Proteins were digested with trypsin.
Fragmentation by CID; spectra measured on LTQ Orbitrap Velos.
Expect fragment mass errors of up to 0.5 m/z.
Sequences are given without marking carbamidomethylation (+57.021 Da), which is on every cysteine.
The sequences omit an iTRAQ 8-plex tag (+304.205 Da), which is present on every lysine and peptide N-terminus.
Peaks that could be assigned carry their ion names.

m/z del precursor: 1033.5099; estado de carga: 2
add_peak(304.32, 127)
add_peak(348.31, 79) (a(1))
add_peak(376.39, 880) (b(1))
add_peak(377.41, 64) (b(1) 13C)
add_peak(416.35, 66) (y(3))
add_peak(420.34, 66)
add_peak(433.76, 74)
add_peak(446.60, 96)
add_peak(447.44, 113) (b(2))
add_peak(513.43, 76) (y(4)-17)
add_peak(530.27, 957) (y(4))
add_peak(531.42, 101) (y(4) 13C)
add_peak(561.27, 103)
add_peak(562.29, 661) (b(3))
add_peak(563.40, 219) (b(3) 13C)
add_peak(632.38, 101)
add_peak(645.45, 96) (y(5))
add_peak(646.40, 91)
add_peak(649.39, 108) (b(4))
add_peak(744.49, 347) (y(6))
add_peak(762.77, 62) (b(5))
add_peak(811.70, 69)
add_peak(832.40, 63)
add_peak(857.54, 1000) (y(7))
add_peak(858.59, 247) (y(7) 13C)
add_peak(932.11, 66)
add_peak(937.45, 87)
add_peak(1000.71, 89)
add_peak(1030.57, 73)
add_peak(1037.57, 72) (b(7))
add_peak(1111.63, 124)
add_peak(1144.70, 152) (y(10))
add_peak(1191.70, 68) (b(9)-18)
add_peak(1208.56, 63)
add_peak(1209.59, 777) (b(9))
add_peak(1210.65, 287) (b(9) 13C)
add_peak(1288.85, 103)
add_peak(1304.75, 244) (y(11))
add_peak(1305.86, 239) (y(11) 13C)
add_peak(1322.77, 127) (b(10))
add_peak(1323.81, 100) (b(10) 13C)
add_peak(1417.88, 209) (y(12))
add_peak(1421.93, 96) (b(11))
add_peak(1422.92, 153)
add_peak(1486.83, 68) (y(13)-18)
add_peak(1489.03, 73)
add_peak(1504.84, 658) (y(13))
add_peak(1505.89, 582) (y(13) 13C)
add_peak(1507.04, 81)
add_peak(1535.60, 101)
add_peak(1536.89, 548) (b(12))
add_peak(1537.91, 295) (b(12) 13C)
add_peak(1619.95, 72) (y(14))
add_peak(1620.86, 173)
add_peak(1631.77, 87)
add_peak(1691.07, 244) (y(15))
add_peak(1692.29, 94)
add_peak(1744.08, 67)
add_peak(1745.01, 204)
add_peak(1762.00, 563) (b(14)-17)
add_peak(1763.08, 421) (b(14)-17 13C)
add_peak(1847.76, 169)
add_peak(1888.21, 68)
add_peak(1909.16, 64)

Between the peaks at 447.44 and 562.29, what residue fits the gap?
Difference 114.85, in line with aspartate (D) (residue mass 115.03).

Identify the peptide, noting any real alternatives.
1) AADSICDGDLVDNQIR | 0.99

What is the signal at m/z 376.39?
At m/z 376.39: b(1), corresponding to the first residue (A), charge 1+.